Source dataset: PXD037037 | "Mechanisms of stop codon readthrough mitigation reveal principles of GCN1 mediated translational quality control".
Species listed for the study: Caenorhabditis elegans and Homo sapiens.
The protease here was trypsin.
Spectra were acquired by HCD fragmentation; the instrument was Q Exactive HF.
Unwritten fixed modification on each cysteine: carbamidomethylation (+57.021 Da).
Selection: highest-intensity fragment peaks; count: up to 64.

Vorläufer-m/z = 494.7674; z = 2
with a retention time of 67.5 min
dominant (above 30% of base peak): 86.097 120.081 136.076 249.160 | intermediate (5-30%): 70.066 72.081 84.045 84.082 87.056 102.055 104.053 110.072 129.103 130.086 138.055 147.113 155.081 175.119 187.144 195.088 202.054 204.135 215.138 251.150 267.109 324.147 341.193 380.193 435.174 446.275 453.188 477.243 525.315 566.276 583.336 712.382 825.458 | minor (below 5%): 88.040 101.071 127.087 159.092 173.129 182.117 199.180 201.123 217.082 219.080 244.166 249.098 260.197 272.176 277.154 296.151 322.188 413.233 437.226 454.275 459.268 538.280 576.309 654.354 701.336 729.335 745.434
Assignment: YLEHWIK 0.99
PTMs: none | Chemical formula: C49H69N11O11 | Theoretical neutral mass: 987.5178 Da | Error: +2.5 ppm | Intensity explained: 62% | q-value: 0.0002 | Protein's organism: Caenorhabditis elegans | Neutral mass: 987.520 Da | Residues the ladder does not order: none
Assignments:
E-H2O immonium	84.045
K-NH3 immonium	84.082
L/I immonium	86.097
E immonium	102.055
H immonium	110.072
y1-H2O	129.103
y1-NH3	130.086
Y immonium	136.076
y1	147.113
W immonium	159.092
int. EH-H2O	249.098
a2	249.160
y2	260.197
int. EH	267.109
b2	277.154
int. HW-CO	296.151
int. HW	324.147
int. LEH	380.193
y6²⁺	413.233
int. EHW-H2O	435.174
int. HWI	437.226
y3	446.275
int. EHW	453.188
int. LEHW	566.276
y4	583.336
a5	701.336
y5	712.382
b5	729.335
y6	825.458